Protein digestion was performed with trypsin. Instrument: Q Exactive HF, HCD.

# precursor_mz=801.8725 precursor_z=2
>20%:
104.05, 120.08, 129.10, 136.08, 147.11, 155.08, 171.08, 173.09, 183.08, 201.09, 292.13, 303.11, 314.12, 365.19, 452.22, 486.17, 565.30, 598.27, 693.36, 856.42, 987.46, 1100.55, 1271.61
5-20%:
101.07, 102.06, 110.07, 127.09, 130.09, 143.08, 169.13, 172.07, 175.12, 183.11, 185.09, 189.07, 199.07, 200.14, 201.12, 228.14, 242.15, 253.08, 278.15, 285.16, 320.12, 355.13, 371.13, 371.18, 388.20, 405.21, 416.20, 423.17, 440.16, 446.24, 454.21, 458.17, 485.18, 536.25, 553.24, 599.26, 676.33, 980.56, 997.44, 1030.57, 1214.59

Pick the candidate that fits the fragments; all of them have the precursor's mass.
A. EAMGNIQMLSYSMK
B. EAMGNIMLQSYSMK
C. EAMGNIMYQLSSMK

Answer C: EAMGNIMYQLSSMK.

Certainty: firm, 99%
Interpreted peaks:
| m/z | ion |
|---|---|
| 147.11 | y_1 |
| 278.15 | y_2 |
| 365.19 | y_3 |
| 452.22 | y_4 |
| 565.30 | y_5 |
| 693.36 | y_6 |
| 856.42 | y_7 |
| 987.46 | y_8 |
| 1100.55 | y_9 |
| 1214.59 | y_10 |
| 1271.61 | y_11 |
| 201.09 | b_2 |
| 129.10 | y_1-H2O |
| 130.09 | y_1-NH3 |
| 676.33 | y_6-NH3 |
| 183.08 | b_2-H2O |
| 314.12 | b_3-H2O |
| 371.13 | b_4-H2O |
| 485.18 | b_5-H2O |
| 486.17 | b_5-NH3 |
| 598.27 | b_6-H2O |
| 102.06 | a_1 |
| 173.09 | a_2 |
| 172.07 | int. GN |
| 183.11 | int. LS-H2O |
| 189.07 | int. MG |
| 200.14 | int. NI-CO |
| 201.12 | int. LS |
| 228.14 | int. NI |
| 242.15 | int. QL |
| 285.16 | int. GNI |
| 292.13 | int. YQ |
| 303.11 | int. MGN |
| 405.21 | int. YQL |
| 416.20 | int. MGNI |
| 423.17 | int. MYQ |
| 536.25 | int. IMYQ |
| 101.07 | Imm-Q |
| 104.05 | Imm-M |
| 136.08 | Imm-Y |